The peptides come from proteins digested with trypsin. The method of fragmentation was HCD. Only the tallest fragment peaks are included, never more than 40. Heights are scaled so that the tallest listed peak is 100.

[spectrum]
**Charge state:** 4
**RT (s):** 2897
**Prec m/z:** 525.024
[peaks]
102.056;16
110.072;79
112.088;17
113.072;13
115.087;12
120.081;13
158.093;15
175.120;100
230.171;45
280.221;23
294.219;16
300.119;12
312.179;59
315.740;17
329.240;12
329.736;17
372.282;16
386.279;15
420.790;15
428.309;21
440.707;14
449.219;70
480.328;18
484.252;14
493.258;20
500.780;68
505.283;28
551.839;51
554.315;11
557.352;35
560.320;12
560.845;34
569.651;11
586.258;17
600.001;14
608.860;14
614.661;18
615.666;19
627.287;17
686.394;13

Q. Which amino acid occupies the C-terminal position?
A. The residue is arginine (R).

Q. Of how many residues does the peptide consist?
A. 13 amino acid residues.

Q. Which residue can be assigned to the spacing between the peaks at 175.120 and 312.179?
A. They sit 137.059 apart, and that matches histidine (H) (residue mass 137.059).

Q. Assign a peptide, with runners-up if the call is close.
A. [TMT6plex]-K[TMT6plex]ALS[Phospho]FDNRGEEHR 0.99

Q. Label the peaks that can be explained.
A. 175.120 [y1] | 312.179 [y2] | 627.287 [y5] | 449.219 [y7^2+] | 294.219 [b1^2+] | 329.736 [b2^2+] | 386.279 [b3^2+] | 158.093 [y1-NH3] | 440.707 [y7-NH3^2+] | 420.790 [b4-H3PO4^2+] | 551.839 [b6-H3PO4^2+] | 608.860 [b7-H3PO4^2+] | 102.056 [immonium E] | 110.072 [immonium H] | 112.088 [immonium R-NH3] | 120.081 [immonium F] | 230.171 [intact tag]

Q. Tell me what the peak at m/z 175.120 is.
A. That peak, m/z 175.120, is y1: the last residue (R), charge 1+.

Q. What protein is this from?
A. Protein kinase C epsilon type (Prkce, P16054), residues 365 to 377.

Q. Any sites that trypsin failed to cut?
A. 2: after K1 and R8.